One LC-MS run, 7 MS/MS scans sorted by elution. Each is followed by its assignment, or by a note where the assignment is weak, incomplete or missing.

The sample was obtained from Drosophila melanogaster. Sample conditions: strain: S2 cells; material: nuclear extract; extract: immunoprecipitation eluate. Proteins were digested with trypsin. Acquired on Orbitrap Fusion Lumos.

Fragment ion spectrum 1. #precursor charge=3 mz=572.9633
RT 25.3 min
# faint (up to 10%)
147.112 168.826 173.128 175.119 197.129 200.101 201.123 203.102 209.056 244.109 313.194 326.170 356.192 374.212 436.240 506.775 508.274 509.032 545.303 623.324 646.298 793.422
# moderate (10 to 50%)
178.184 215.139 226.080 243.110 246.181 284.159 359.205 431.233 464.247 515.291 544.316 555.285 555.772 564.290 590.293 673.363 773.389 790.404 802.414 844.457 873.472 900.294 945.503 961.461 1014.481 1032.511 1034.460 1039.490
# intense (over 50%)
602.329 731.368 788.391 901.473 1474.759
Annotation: {"y1": 175.12, "y3": 374.21, "y5": 590.29, "y7": 790.40, "y9": 1034.46, "y13": 1474.76, "y14 2+": 802.41, "b8 2+": 464.25, "b10 2+": 564.29, "y7-NH3": 773.39, "b10-H2O 2+": 555.29, "a2": 215.14}
Interpretation: LEAQLKDESLSEAQR
How sure: moderate
Probable co-eluting peptide: NQLDELQQR (2+, m/z 572.29): b2 243.11, b3 356.19, y3 431.23, y4 544.32, y5 673.36, y6 788.39, y7 901.47

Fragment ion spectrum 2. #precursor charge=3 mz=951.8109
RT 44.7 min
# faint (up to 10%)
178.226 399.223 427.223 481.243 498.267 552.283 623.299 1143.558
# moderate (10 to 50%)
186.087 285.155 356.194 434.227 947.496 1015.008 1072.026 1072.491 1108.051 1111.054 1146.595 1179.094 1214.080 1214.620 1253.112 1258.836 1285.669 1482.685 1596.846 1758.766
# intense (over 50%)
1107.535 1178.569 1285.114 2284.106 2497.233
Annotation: no assignments
Interpretation: no reliable match

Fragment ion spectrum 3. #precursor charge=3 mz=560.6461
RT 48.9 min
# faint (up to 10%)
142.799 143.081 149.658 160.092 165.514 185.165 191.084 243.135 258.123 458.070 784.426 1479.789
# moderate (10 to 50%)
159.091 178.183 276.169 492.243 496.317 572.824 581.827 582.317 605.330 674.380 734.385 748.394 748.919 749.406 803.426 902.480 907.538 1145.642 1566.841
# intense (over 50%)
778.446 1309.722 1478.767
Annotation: no assignments
Interpretation: unknown

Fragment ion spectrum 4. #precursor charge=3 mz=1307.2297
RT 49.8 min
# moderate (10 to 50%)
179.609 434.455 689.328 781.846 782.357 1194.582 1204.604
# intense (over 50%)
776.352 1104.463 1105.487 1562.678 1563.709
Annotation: {"y5": 689.33, "y6": 776.35, "y13": 1562.68, "y13 2+": 781.85, "b13": 1194.58}
Interpretation: ASAGHQIQATSAASAEDDDWETDPDFVNDVSEQEQR
How sure: low

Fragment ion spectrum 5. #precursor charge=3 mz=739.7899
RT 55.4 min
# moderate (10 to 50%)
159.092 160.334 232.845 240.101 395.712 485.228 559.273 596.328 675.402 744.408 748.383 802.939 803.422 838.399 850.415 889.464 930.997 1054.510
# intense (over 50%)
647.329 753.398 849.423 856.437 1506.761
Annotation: no assignments
Interpretation: no reliable match

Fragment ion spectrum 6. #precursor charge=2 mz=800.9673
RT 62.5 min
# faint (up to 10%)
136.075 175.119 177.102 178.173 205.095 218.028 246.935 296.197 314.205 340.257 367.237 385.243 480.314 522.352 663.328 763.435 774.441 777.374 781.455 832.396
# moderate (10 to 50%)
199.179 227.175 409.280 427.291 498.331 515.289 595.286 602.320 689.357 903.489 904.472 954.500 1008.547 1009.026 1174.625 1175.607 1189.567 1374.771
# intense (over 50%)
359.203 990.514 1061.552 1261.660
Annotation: no assignments
Interpretation: unknown

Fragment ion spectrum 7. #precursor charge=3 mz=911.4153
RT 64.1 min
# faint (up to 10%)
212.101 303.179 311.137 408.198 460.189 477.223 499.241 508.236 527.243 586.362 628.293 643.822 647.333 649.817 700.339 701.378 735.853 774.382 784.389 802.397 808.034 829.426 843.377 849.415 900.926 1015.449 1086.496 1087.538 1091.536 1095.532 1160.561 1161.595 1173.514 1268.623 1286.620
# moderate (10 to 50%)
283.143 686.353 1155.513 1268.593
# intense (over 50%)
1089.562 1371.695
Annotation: no assignments
Interpretation: no confident match